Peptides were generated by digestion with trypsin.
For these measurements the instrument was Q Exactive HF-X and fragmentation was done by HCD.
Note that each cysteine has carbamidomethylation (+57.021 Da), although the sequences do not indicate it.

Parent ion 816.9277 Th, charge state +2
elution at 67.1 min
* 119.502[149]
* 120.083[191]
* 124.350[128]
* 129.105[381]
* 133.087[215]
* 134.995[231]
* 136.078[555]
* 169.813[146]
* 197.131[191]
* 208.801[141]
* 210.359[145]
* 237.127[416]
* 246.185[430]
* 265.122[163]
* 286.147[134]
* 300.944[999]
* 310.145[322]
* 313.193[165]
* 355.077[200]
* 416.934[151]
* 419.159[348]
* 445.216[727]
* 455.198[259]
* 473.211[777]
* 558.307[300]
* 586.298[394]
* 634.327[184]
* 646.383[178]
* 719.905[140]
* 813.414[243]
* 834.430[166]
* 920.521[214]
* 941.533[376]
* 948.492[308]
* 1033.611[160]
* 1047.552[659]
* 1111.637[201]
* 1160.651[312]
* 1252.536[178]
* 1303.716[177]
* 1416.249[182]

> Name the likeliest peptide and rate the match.
[Gln->pyro-Glu]-QPTYIVNSLSDWKV
Conf.: secure, 99%

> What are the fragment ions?
246.185	y2
634.327	y5
948.492	y8
1047.552	y9
1160.651	y10
310.145	b3
473.211	b4
586.298	b5
455.198	b4-H2O
445.216	a4
136.078	Y immonium

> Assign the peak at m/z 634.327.
The peak at m/z 634.327 is assigned to y5, which represents the last 5 residues (SDWKV), charge 1+.

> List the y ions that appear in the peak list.
y2, y5, y8, y9 and y10.